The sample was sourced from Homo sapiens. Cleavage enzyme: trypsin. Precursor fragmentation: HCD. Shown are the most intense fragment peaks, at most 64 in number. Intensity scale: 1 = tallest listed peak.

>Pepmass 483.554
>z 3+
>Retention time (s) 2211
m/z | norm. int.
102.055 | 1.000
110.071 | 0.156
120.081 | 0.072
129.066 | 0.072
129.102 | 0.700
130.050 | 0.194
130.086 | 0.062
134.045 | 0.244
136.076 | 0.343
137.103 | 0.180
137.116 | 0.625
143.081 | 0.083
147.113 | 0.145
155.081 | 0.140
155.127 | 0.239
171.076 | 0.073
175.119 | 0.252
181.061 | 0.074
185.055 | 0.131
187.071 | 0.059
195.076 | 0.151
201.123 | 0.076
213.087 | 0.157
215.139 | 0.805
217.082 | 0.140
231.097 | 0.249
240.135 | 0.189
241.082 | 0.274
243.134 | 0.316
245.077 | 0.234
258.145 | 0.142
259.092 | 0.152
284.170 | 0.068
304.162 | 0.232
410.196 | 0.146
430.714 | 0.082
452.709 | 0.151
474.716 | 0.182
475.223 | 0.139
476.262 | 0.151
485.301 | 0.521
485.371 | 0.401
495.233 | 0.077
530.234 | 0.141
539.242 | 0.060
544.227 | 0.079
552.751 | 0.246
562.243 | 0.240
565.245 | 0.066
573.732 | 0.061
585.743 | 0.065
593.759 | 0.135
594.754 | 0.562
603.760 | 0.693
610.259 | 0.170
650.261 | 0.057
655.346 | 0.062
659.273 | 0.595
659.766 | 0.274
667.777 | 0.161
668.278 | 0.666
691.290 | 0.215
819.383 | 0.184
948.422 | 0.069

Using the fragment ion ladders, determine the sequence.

Neutral mass 1447.640 Da (precursor m/z 483.554, 3+).

The y ladder begins at 19.018 (water plus a proton) and is read from the C-terminus:
y1 175.119: +156.101 = R
y2 304.162: +129.043 = E
y4 562.243: +258.081 = perhaps E + E
y5 691.290: +129.047 = E
y6 819.383: +128.093 = K
y7 948.422: +129.039 = perhaps E
The last y ion falls 500.23 short of MH+, which corresponds to an unresolved gap

What the steps support is [gap 500.23][gap 129.039]KE[gap 258.081]ER; they leave the rest open.

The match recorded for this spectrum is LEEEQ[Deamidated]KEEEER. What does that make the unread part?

LEEE weighs 500.212, for the gap of 500.23.
Q[Deamidated] weighs 129.043, for the gap of 129.039.
EE weighs 258.085, for the gap of 258.081.
The peptide's calculated mass is 1447.631 Da.

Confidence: 0.99
Peak annotations: E immonium (102.055), a2 (215.139), y9^2+ (603.760), y10^2+ (668.278), y10-H2O^2+ (659.273), y9-H2O^2+ (594.754), b2 (243.134), y10-NH3^2+ (659.766), y1 (175.119), y4 (562.243), y2 (304.162), y5 (691.290), y6 (819.383), y7^2+ (474.716), y6^2+ (410.196), y8-H2O^2+ (530.234), y7 (948.422), y8^2+ (539.242)